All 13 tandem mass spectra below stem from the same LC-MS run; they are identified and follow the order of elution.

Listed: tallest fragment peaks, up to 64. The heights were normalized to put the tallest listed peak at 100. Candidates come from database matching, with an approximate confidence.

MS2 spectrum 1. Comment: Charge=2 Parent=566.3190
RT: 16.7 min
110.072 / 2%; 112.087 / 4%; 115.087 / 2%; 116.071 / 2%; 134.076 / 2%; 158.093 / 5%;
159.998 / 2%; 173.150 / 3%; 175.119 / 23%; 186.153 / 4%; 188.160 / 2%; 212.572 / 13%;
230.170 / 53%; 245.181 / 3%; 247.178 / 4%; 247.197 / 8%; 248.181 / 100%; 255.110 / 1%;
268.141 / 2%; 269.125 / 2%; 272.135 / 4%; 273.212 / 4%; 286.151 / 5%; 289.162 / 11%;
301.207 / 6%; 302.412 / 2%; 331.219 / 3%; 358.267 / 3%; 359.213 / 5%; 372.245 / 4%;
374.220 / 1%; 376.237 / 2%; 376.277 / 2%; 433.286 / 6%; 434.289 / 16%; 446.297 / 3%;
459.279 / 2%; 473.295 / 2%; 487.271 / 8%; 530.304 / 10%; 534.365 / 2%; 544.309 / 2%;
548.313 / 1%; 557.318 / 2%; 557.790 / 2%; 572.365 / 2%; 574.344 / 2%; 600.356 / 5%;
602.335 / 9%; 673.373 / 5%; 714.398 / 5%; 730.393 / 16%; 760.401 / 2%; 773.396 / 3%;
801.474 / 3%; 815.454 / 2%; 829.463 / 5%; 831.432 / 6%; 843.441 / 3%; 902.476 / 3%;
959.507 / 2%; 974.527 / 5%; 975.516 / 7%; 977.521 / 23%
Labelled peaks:
175.119	y1 +R
530.304	y5
760.401	y7 +TE
831.432	y8 +A
301.207	b1 +[+229.1629]-A
372.245	b2 +A
473.295	b3 +T
602.335	b4 +E
673.373	b5 +A
730.393	b6 +G
829.463	b7 +V
158.093	y1-NH3
286.151	y2-NH3
273.212	a1
574.344	a4
557.318	precursor-H2O²⁺
112.087	Imm-R-NH3
230.170	tag ion
Putative peptide: [+229.1629]-AATEAGVQR, probability 0.99
Bond coverage: 8 of 8 | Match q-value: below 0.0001

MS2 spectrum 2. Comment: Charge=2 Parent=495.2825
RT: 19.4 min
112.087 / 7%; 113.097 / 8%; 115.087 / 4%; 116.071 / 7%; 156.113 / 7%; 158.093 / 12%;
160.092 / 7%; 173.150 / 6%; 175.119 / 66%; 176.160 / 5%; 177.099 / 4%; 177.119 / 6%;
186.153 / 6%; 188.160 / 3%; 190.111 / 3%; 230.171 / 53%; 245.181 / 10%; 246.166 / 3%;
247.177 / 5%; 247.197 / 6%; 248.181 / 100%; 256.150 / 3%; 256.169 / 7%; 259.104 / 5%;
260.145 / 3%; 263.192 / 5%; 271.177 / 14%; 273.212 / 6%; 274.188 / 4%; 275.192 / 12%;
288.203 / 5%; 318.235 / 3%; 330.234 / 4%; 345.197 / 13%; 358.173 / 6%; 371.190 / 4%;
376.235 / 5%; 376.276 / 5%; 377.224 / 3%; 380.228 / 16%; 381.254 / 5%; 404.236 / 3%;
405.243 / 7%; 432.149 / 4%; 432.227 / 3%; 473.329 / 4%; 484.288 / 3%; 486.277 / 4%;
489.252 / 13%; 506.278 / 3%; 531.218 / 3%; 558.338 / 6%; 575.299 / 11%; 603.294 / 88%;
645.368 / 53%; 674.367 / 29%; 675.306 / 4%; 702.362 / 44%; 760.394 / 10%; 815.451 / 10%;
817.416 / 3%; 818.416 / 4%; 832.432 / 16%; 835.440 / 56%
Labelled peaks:
175.119	y1 +R
288.203	y2 +I
558.338	y5 +GNV
645.368	y6 +S
345.197	b1 +[+229.1629]-D
432.227	b2 +S
489.252	b3 +G
603.294	b4 +N
702.362	b5 +V
815.451	b6 +I
158.093	y1-NH3
271.177	y2-NH3
484.288	y4-NH3
404.236	a2
575.299	a4
674.367	a5
486.277	precursor-H2O²⁺
259.104	internal-SGN
358.173	internal-SGNV
112.087	Imm-R-NH3
230.171	tag ion
Putative peptide: [+229.1629]-DSGNVIR, probability 0.99
Bond coverage: 6 of 6 | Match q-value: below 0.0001 | Protein: Large ribosomal subunit protein uL14 (rplN, Q31L17)

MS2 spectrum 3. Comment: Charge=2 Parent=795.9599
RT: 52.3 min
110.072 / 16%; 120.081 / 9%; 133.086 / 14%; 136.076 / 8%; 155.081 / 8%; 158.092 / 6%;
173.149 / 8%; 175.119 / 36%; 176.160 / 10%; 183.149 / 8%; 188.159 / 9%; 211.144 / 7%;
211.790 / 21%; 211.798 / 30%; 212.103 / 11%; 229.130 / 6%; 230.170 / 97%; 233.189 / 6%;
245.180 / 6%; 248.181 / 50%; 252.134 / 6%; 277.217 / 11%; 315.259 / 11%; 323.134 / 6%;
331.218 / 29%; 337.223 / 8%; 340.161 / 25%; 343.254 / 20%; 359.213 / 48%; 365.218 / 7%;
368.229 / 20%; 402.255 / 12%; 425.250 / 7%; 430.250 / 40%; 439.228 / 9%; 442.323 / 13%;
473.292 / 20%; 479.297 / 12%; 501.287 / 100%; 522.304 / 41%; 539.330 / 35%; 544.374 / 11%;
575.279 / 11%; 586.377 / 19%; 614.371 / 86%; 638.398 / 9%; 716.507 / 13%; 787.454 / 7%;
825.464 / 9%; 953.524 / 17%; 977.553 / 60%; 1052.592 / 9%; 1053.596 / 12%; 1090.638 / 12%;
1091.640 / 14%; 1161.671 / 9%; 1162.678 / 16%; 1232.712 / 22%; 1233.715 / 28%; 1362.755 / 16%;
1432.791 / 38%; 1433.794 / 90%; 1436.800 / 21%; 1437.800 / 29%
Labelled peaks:
175.119	y1 +R
539.330	y5
638.398	y6 +V
977.553	y9 +PNQ
1090.638	y10 +L
1161.671	y11 +A
1232.712	y12 +A
359.213	b1 +[+229.1629]-E
430.250	b2 +A
501.287	b3 +A
614.371	b4 +L
825.464	b6 +PN
953.524	b7 +Q
1052.592	b8 +V
158.092	y1-NH3
368.229	y3-NH3
425.250	y4-NH3
522.304	y5-NH3
331.218	a1
402.255	a2
473.292	a3
586.377	a4
787.454	precursor-NH3²⁺
155.081	internal-PG
183.149	internal-LP-CO
211.144	internal-LP
212.103	internal-PN
252.134	internal-PGP
340.161	internal-PNQ
365.218	internal-PGPL
439.228	internal-PNQV
230.170	tag ion
1053.596	b8 isotope
1091.640	y10 isotope
1233.715	y12 isotope
Putative peptide: [+229.1629]-EAALPNQVPGPLR, probability 0.99
Bond coverage: 8 of 12 | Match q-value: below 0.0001 | Protein: Glutathione S-transferase (Synpcc7942_0788, Q31Q49)

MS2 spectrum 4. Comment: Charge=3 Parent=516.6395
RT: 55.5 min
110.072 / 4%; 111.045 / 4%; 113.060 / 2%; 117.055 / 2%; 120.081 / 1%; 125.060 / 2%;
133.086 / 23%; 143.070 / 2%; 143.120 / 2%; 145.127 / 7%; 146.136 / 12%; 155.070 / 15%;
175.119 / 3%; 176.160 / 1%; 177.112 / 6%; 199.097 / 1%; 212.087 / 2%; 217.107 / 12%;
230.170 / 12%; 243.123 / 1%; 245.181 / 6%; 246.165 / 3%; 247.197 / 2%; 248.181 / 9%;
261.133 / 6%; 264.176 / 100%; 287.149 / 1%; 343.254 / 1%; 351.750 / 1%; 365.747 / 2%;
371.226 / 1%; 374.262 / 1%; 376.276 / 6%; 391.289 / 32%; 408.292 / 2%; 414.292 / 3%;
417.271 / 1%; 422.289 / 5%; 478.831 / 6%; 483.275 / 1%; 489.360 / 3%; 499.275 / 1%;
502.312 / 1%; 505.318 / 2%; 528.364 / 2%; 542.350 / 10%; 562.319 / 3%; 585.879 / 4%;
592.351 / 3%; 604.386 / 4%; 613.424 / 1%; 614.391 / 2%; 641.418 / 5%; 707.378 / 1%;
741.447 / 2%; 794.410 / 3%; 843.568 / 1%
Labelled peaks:
376.276	y1 +K[+229.1629]
505.318	y2 +E
592.351	y3 +S
707.378	y4 +D
794.410	y5 +S
343.254	b1 +[+229.1629]-I
414.292	b2 +A
542.350	b3 +Q
641.418	b4 +V
613.424	a4
230.170	tag ion
Putative peptide: [+229.1629]-IAQVLSDSEK[+229.1629], probability 0.90
Bond coverage: 9 of 9 | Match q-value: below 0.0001 | Protein: Allophycocyanin alpha-B chain (syc1273_d, P11390)

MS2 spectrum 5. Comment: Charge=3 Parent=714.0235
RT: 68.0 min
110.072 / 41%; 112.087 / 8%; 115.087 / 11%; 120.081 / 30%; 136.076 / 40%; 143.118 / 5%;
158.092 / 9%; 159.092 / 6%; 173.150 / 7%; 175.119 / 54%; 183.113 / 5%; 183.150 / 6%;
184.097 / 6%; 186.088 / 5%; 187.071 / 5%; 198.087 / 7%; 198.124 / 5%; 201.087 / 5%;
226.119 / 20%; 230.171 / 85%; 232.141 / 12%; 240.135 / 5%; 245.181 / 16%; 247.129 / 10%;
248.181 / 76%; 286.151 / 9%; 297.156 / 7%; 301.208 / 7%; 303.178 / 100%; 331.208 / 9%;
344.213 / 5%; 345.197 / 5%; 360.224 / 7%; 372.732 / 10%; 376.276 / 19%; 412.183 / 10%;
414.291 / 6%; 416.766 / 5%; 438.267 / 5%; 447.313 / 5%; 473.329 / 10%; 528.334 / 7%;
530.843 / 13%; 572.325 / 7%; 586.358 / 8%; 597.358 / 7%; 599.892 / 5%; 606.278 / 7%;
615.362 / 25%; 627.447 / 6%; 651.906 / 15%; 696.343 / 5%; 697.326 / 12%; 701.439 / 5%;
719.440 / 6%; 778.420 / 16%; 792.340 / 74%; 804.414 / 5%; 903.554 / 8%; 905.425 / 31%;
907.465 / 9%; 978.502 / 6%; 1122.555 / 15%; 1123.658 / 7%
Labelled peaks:
175.119	y1 +R
232.141	y2 +G
331.208	y3 +V
615.362	y6 +GQV
778.420	y7 +Y
907.465	y8 +E
978.502	y9 +A
1122.555	y11 +GS
345.197	b1 +[+229.1629]-D
606.278	b3 +C[+57.0215]T
792.340	b5 +AD
905.425	b6 +L
158.092	y1-NH3
112.087	Imm-R-NH3
136.076	Imm-Y
230.171	tag ion
Putative peptide: [+229.1629]-DC[+57.0215]TADLLGSAEYGQVVGR, probability 0.99
Bond coverage: 12 of 17 | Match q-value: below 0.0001 | Protein: Aminotransferase (Synpcc7942_2258, Q31KY1)

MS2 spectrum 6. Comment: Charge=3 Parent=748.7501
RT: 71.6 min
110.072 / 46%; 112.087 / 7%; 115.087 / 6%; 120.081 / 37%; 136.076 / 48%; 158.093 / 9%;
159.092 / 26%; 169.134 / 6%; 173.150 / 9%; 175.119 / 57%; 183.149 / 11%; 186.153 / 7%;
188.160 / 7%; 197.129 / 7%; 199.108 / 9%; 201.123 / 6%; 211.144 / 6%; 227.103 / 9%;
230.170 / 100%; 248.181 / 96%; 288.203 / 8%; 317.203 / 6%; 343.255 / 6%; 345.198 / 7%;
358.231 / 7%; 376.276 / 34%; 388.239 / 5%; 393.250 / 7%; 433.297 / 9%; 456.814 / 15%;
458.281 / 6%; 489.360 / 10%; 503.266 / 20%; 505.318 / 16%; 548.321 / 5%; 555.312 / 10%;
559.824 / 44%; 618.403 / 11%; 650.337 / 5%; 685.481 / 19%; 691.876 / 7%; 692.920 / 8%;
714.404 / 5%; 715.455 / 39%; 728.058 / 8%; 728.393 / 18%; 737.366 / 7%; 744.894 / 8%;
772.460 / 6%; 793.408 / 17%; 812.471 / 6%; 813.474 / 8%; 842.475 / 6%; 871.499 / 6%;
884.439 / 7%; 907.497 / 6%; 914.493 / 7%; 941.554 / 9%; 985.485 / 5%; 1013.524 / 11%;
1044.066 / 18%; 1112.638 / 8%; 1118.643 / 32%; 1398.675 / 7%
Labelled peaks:
376.276	y1 +K[+229.1629]
489.360	y2 +L
685.481	y4 +PV
456.814	y6²⁺ +AR
871.499	y13²⁺
317.203	b1 +[+229.1629]-S
388.239	b2 +A
503.266	b3 +D
650.337	b4 +F
737.366	b5 +S
884.439	b6 +F
985.485	b7 +T
112.087	Imm-R-NH3
120.081	Imm-F
230.170	tag ion
Putative peptide: [+229.1629]-SADFSFTFAEARPVLK[+229.1629], probability 0.99
Bond coverage: 11 of 15 | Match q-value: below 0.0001

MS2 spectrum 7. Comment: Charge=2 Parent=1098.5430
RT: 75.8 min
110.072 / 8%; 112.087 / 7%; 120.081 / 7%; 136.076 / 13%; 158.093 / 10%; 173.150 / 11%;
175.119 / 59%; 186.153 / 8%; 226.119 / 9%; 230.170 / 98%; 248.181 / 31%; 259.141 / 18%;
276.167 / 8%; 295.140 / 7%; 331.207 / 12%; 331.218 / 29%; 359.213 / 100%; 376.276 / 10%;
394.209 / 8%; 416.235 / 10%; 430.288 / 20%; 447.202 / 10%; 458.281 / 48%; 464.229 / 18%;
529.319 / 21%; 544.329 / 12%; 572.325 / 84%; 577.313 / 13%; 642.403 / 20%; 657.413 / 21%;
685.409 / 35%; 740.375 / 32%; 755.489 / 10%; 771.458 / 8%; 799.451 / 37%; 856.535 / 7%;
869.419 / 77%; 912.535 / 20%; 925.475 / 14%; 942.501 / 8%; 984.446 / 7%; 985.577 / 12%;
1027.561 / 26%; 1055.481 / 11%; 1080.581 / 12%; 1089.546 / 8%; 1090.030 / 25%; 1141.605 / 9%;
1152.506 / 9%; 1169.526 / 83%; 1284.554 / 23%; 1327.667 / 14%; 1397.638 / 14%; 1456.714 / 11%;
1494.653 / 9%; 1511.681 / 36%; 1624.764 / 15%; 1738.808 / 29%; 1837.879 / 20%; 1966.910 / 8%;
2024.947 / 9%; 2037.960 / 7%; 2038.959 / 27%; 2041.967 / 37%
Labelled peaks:
175.119	y1 +R
276.167	y2 +T
464.229	y4 +GM
577.313	y5 +I
740.375	y6 +Y
869.419	y7 +E
984.446	y8 +D
1055.481	y9 +A
1169.526	y10 +N
1284.554	y11 +D
1397.638	y12 +L
1511.681	y13 +N
1624.764	y14 +I
1738.808	y15 +N
1837.879	y16 +V
359.213	b1 +[+229.1629]-E
458.281	b2 +V
572.325	b3 +N
685.409	b4 +I
799.451	b5 +N
912.535	b6 +L
1027.561	b7 +D
1141.605	b8 +N
1327.667	b10 +AD
1456.714	b11 +E
158.093	y1-NH3
259.141	y2-NH3
447.202	y4-NH3
1152.506	y10-NH3
1494.653	y13-NH3
331.218	a1
430.288	a2
544.329	a3
657.413	a4
771.458	a5
1089.546	precursor-H2O²⁺
1090.030	precursor-NH3²⁺
112.087	Imm-R-NH3
136.076	Imm-Y
230.170	tag ion
Putative peptide: [+229.1629]-EVNINLDNADEYIGMTR, probability 0.99
Bond coverage: 15 of 16 | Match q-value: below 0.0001 | Protein: Geranylgeranyl reductase (Synpcc7942_0385, Q31RA2)

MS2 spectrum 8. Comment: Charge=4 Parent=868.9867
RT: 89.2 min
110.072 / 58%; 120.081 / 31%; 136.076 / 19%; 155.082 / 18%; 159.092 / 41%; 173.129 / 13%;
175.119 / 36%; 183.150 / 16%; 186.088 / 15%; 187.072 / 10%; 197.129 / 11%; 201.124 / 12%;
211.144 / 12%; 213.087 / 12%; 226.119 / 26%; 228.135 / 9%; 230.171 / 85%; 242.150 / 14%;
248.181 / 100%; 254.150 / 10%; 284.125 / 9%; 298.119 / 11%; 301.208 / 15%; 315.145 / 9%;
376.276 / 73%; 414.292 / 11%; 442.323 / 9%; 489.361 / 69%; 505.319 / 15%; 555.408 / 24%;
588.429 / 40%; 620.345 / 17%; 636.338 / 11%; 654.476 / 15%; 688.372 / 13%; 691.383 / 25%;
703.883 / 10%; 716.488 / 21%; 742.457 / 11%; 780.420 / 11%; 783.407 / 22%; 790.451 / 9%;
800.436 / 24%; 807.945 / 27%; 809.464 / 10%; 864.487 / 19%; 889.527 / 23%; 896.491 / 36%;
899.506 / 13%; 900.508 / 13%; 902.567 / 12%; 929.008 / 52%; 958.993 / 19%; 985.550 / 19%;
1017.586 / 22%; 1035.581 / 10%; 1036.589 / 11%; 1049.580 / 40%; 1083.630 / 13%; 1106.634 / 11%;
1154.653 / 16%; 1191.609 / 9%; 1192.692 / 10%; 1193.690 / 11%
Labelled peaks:
376.276	y1 +K[+229.1629]
489.361	y2 +L
588.429	y3 +V
716.488	y4 +Q
902.567	y5 +W
301.208	b1 +[+229.1629]-A
414.292	b2 +L
807.945	b14²⁺
864.487	b15²⁺ +I
929.008	b16²⁺ +E
985.550	b17²⁺ +L
1049.580	b18²⁺ +Q
900.508	b7-H2O
226.119	internal-PGA
228.135	internal-GAV
120.081	Imm-F
159.092	Imm-W
230.171	tag ion
Putative peptide: [+229.1629]-ALFTAANTDRPGAVIELQISSGEWQVLK[+229.1629], probability 0.90
Bond coverage: 12 of 27 | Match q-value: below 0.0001

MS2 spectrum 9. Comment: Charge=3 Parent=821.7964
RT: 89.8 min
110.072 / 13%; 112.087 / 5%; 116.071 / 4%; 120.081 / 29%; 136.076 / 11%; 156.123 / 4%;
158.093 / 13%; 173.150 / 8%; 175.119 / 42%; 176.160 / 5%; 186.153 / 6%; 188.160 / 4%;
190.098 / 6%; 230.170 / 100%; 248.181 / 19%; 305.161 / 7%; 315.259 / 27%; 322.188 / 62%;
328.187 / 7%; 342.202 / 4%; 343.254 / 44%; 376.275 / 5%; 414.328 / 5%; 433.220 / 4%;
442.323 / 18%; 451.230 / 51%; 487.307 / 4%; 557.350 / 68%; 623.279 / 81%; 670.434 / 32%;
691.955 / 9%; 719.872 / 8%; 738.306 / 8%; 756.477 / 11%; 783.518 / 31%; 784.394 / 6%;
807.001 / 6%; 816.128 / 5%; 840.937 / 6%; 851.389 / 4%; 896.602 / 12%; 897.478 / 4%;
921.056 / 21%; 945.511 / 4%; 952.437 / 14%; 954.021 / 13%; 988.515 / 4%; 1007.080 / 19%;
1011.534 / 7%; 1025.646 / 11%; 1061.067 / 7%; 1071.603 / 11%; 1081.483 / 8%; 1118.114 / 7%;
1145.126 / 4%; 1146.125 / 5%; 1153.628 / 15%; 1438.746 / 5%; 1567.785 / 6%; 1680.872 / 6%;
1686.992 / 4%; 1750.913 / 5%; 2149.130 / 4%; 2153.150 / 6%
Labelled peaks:
175.119	y1 +R
322.188	y2 +F
451.230	y3 +E
623.279	y5 +GD
738.306	y6 +D
851.389	y7 +I
952.437	y8 +T
1081.483	y9 +E
1438.746	y10 +K[+229.1629]
719.872	y10²⁺
1567.785	y11 +E
784.394	y11²⁺
1680.872	y12 +I
840.937	y12²⁺
897.478	y13²⁺ +L
954.021	y14²⁺ +L
1011.534	y15²⁺ +D
1061.067	y16²⁺ +V
343.254	b1 +[+229.1629]-L
442.323	b2 +V
557.350	b3 +D
670.434	b4 +L
783.518	b5 +L
896.602	b6 +I
1025.646	b7 +E
691.955	b8²⁺ +K[+229.1629]
756.477	b9²⁺ +E
807.001	b10²⁺ +T
921.056	b12²⁺ +ID
1007.080	b14²⁺ +GD
1071.603	b15²⁺ +E
1145.126	b16²⁺ +F
158.093	y1-NH3
305.161	y2-NH3
433.220	y3-H2O
945.511	y14-NH3²⁺
315.259	a1
414.328	a2
816.128	precursor-NH3³⁺
328.187	internal-VDL
342.202	internal-DLL
487.307	internal-EK[+229.1629]
112.087	Imm-R-NH3
120.081	Imm-F
230.170	tag ion
Putative peptide: [+229.1629]-LVDLLIEK[+229.1629]ETIDGDEFR, probability 0.99
Bond coverage: 15 of 16 | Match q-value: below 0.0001 | Protein: ATP-dependent zinc metalloprotease FtsH (ftsH, Q31PP7)

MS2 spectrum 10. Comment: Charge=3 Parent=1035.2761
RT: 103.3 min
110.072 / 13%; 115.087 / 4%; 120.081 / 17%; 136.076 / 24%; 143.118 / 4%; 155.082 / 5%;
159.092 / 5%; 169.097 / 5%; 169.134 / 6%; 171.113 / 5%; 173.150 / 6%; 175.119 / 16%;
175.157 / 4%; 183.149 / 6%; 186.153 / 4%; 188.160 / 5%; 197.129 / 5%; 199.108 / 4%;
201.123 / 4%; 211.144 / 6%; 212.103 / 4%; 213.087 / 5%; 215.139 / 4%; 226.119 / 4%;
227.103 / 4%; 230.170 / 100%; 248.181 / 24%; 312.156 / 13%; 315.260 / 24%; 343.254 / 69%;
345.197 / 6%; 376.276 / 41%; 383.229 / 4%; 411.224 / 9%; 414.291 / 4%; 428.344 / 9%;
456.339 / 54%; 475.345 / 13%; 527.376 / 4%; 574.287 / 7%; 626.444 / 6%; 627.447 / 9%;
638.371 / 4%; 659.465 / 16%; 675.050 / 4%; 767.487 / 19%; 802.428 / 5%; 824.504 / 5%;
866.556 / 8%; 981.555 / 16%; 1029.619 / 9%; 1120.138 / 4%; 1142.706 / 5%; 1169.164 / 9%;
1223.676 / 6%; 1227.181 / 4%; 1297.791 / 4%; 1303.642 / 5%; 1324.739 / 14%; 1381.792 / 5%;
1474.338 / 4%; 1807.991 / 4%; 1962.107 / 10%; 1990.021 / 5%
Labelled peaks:
376.276	y1 +K[+229.1629]
475.345	y2 +V
659.465	y4 +AI
1297.791	y10
824.504	y13²⁺ +PPR
1962.107	y16 +PGC[+57.0215]
981.555	y16²⁺
1169.164	y19²⁺ +VYI
1324.739	y22²⁺ +PVD
343.254	b1 +[+229.1629]-L
456.339	b2 +L
767.487	b5 +PVD
866.556	b6 +V
1029.619	b7 +Y
1142.706	b8 +I
315.260	a1
428.344	a2
155.082	internal-PG
169.134	internal-PV-CO
183.149	internal-LP-CO
197.129	internal-PV
199.108	internal-PE-CO
211.144	internal-LP
227.103	internal-PE
312.156	internal-PVD
411.224	internal-PVDV
574.287	internal-PVDVY
136.076	Imm-Y
230.170	tag ion
Putative peptide: [+229.1629]-LLPVDVYIPGC[+57.0215]PPRPEAIIDAIVK[+229.1629], probability 0.90
Bond coverage: 11 of 23 | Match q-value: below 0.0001 | Protein: NAD(P)H-quinone oxidoreductase subunit K (ndhK, Q31P08)

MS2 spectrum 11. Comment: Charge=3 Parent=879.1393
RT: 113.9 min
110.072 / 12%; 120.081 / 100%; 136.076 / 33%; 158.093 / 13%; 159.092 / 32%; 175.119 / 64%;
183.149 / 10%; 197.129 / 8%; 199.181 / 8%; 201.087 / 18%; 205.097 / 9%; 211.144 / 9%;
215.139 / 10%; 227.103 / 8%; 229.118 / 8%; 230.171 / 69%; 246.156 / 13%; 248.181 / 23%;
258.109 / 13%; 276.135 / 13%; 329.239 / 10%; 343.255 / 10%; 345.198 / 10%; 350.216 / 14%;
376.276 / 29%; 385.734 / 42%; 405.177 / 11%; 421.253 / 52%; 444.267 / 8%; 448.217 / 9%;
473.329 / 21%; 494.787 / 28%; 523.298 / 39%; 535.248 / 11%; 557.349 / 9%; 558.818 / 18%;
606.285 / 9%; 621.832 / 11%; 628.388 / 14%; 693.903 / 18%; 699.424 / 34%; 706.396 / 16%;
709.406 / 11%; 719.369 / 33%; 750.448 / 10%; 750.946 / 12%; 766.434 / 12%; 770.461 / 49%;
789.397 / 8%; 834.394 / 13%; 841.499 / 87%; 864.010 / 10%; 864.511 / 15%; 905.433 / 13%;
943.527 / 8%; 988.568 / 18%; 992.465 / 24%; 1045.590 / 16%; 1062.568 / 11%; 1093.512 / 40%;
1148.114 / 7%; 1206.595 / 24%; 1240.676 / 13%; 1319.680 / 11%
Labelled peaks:
175.119	y1 +R
448.217	y4 +GTD
535.248	y5 +S
606.285	y6 +A
719.369	y7 +L
834.394	y8 +D
905.433	y9 +A
992.465	y10 +S
1093.512	y11 +T
1206.595	y12 +L
1319.680	y13 +I
329.239	b1 +[+229.1629]-V
557.349	b3 +VE
628.388	b4 +A
699.424	b5 +A
770.461	b6 +A
841.499	b7 +A
988.568	b8 +F
1045.590	b9 +G
158.093	y1-NH3
197.129	internal-LT-H2O
201.087	internal-EA
205.097	internal-FG
215.139	internal-LT
229.118	internal-VE
258.109	internal-GAE
276.135	internal-AFG
405.177	internal-FGAE
120.081	Imm-F
230.171	tag ion
Putative peptide: [+229.1629]-VVEAAAAFGAEAILTSADLASGTDR, probability 0.90
Bond coverage: 19 of 24 | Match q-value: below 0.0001 | Protein: 3-deoxy-manno-octulosonate cytidylyltransferase (kdsB, Q31KU9)

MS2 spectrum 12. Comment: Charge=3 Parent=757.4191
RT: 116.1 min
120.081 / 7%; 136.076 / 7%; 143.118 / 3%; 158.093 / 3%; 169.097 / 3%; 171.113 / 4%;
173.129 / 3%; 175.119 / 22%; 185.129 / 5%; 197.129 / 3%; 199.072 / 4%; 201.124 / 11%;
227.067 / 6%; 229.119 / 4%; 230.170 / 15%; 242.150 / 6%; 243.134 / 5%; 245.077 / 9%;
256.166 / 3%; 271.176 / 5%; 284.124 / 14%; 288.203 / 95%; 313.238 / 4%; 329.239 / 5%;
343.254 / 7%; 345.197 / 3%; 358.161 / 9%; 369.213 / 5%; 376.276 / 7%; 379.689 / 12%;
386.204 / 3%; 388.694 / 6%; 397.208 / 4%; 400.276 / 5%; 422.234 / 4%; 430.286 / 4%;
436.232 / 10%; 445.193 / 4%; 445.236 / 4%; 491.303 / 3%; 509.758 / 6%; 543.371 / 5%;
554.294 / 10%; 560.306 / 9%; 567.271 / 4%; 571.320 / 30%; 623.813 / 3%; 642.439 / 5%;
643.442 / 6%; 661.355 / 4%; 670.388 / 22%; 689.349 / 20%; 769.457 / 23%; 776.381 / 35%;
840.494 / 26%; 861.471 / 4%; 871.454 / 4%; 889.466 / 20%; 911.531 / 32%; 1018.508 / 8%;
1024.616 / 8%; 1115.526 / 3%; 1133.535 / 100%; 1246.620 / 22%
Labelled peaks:
175.119	y1 +R
288.203	y2 +I
571.320	y5 +PAD
670.388	y6 +V
769.457	y7 +V
840.494	y8 +A
911.531	y9 +A
1024.616	y10 +L
343.254	b1 +[+229.1629]-L
400.276	b2 +G
560.306	b3 +C[+57.0215]
689.349	b4 +E
776.381	b5 +S
889.466	b6 +L
1018.508	b7 +E
1133.535	b8 +D
1246.620	b9 +L
158.093	y1-NH3
271.176	y2-NH3
386.204	y3-NH3
554.294	y5-NH3
871.454	b6-H2O
1115.526	b8-H2O
661.355	a4
861.471	a6
143.118	internal-AV-CO
169.097	internal-PA
171.113	internal-AV
173.129	internal-SL-CO
185.129	internal-LA
197.129	internal-VP
201.124	internal-SL
227.067	internal-ED-H2O
229.119	internal-DL
242.150	internal-AAV
243.134	internal-LE
245.077	internal-ED
256.166	internal-LAA
284.124	internal-PAD
358.161	internal-LED
397.208	internal-PADI
445.193	internal-SLED
230.170	tag ion
Putative peptide: [+229.1629]-LGC[+57.0215]ESLEDLLAAVVPADIR, probability 0.99
Bond coverage: 16 of 18 | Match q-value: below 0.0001 | Protein: Glycine dehydrogenase (decarboxylating) (gcvP, Q31LJ2)

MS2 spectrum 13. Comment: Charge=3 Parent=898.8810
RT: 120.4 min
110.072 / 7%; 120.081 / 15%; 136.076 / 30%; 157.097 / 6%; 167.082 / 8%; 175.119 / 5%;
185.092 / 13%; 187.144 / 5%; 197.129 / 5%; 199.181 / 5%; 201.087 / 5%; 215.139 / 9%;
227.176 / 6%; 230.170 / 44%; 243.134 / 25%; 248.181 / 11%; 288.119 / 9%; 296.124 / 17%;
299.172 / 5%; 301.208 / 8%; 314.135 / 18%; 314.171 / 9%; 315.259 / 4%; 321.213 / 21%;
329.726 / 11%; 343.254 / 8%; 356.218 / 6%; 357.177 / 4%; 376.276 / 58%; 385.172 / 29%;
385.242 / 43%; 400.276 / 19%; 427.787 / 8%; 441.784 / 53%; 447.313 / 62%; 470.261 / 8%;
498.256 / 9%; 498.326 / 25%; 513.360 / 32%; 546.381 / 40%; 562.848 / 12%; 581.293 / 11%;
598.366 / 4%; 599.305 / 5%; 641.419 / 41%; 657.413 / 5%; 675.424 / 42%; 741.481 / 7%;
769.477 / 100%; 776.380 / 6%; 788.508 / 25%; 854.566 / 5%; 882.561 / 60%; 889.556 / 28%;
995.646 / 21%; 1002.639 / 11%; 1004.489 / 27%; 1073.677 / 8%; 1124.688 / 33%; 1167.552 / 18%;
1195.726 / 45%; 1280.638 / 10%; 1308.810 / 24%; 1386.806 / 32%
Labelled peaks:
376.276	y1 +K[+229.1629]
447.313	y2 +A
546.381	y3 +V
675.424	y4 +E
788.508	y5 +L
889.556	y6 +T
1002.639	y7 +L
1073.677	y8 +A
1386.806	y11 +PSE
301.208	b1 +[+229.1629]-A
400.276	b2 +V
513.360	b3 +L
641.419	b4 +Q
769.477	b5 +Q
882.561	b6 +I
995.646	b7 +L
1124.688	b8 +E
1195.726	b9 +A
1308.810	b10 +L
657.413	y4-H2O
741.481	a5
854.566	a6
157.097	internal-PS-CO
167.082	internal-PS-H2O
185.092	internal-PS
187.144	internal-LT-CO
197.129	internal-LT-H2O
199.181	internal-IL-CO
201.087	internal-EA
215.139	internal-LT
227.176	internal-IL
243.134	internal-LE
288.119	internal-SEA
296.124	internal-PSE-H2O
314.135	internal-PSE
314.171	internal-LEA
356.218	internal-ILE
385.172	internal-PSEA
498.256	internal-PSEAL
599.305	internal-PSEALT
230.170	tag ion
Putative peptide: [+229.1629]-AVLQQILEALPSEALTLEVAK[+229.1629], probability 0.90
Bond coverage: 18 of 20 | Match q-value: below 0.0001 | Protein: Glutamate--tRNA ligase (gltX, Q8L1E5)

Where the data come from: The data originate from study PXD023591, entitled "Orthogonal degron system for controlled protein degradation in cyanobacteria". The origin of the sample is Synechococcus elongatus PCC 7942 = FACHB-805. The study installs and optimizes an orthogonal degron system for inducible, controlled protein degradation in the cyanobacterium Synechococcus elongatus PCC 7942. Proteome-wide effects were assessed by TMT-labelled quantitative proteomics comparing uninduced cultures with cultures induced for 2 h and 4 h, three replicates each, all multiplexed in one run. Sample details: strain: PCC 7942; method: TMT labelling, nanoLC-MS/MS Q Exactive HF-X, HCD DDA; mixed conditions: uninduced, 2 h induced, 4 h induced degron system (3 replicates each). Protease for the digest: trypsin.